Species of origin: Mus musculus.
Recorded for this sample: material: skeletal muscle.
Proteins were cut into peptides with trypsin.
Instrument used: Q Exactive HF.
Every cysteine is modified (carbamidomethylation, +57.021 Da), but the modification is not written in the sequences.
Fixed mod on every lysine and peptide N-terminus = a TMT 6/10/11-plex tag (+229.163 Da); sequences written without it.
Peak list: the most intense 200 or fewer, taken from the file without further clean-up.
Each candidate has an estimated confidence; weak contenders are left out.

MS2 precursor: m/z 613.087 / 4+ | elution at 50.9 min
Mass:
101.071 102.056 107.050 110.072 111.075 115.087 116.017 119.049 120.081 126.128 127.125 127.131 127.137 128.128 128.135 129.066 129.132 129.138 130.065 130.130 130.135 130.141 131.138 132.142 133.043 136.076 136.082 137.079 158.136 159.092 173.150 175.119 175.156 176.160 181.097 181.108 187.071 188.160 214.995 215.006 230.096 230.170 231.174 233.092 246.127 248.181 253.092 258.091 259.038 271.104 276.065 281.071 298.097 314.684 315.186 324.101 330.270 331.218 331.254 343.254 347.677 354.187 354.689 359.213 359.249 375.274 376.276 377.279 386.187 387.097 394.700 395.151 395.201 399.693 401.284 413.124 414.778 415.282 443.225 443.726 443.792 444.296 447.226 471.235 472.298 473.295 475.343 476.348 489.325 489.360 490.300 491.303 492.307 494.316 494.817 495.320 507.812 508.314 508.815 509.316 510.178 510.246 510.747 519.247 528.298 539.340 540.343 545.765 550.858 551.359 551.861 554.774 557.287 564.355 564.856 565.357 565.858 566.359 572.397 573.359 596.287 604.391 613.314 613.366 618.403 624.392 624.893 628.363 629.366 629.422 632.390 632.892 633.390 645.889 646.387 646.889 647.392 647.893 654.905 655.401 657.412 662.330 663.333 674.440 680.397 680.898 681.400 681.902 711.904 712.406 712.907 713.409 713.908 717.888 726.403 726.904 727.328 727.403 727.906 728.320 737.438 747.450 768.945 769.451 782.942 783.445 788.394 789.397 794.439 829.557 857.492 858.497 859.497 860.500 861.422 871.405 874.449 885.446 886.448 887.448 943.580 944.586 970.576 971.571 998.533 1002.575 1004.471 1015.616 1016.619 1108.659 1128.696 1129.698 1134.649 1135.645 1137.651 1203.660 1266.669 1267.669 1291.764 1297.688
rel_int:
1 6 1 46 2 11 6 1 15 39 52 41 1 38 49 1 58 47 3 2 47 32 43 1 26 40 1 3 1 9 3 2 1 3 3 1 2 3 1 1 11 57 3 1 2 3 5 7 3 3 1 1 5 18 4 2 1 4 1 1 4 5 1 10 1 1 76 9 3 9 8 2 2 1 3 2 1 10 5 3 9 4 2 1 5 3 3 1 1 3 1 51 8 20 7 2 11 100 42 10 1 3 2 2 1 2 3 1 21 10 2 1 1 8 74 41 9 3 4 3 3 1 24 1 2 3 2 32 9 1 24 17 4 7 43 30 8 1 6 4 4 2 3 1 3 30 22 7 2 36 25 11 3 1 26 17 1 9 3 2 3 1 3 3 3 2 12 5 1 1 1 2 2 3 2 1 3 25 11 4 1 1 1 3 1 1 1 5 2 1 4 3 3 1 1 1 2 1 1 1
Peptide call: ELKGELYCLPCHDK
Match confidence: 99%
Modifications: only the fixed ones
Share of listed intensity explained: 73%
Backbone bonds with an ion: 13 of 13
What each peak is:
m/z 102.06: E immonium
m/z 110.07: H immonium
m/z 111.08: H immonium isotope
m/z 126.13: reporter
m/z 127.13: reporter
m/z 127.13: reporter
m/z 127.14: reporter
m/z 128.13: reporter
m/z 128.14: reporter
m/z 129.13: reporter
m/z 129.14: reporter
m/z 130.13: reporter
m/z 130.14: reporter
m/z 130.14: reporter
m/z 131.14: reporter
m/z 132.14: reporter isotope
m/z 133.04: C(cam) immonium
m/z 136.08: Y immonium
m/z 137.08: Y immonium isotope
m/z 187.07: internal-GE
m/z 230.10: internal-PC-CO
m/z 230.17: whole tag
m/z 231.17: whole tag isotope
m/z 253.09: internal-HD
m/z 258.09: internal-PC
m/z 298.10: internal-CH
m/z 314.68: y3++
m/z 315.19: y3++ isotope
m/z 324.10: internal-YC
m/z 331.22: a1
m/z 359.21: b1
m/z 359.25: y1-NH3
m/z 376.28: y1
m/z 377.28: y1 isotope
m/z 386.19: y4-NH3++
m/z 394.70: y4++
m/z 395.15: internal-PCH
m/z 395.20: y4++ isotope
m/z 413.12: internal-CHD
m/z 415.28: b3++
m/z 443.23: y5++
m/z 443.73: y5++ isotope
m/z 443.79: b4++
m/z 444.30: b4++ isotope
m/z 472.30: b2
m/z 473.30: y2-H2O
m/z 491.30: y2
m/z 492.31: y2 isotope
m/z 508.31: b5++
m/z 508.82: b5++ isotope
m/z 509.32: b5++ 2nd isotope
m/z 510.18: internal-PCHD
m/z 564.86: b6++
m/z 565.36: b6++ isotope
m/z 565.86: b6++ 2nd isotope
m/z 566.36: b6++ 3rd isotope
m/z 628.36: y3
m/z 629.37: y3 isotope
m/z 646.39: b7++
m/z 646.89: b7++ isotope
m/z 647.39: b7++ 2nd isotope
m/z 647.89: b7++ 3rd isotope
m/z 657.41: internal-LKGE
m/z 717.89: b8-NH3++
m/z 726.40: b8++
m/z 726.90: b8++ isotope
m/z 727.40: b8++ 2nd isotope
m/z 727.91: b8++ 3rd isotope
m/z 782.94: b9++
m/z 783.45: b9++ isotope
m/z 788.39: y4
m/z 789.40: y4 isotope
m/z 829.56: b3
m/z 885.45: y5
m/z 886.45: y5 isotope
m/z 887.45: y5 2nd isotope
m/z 998.53: y6
m/z 1015.62: b5
m/z 1016.62: b5 isotope
m/z 1128.70: b6
m/z 1129.70: b6 isotope
m/z 1291.76: b7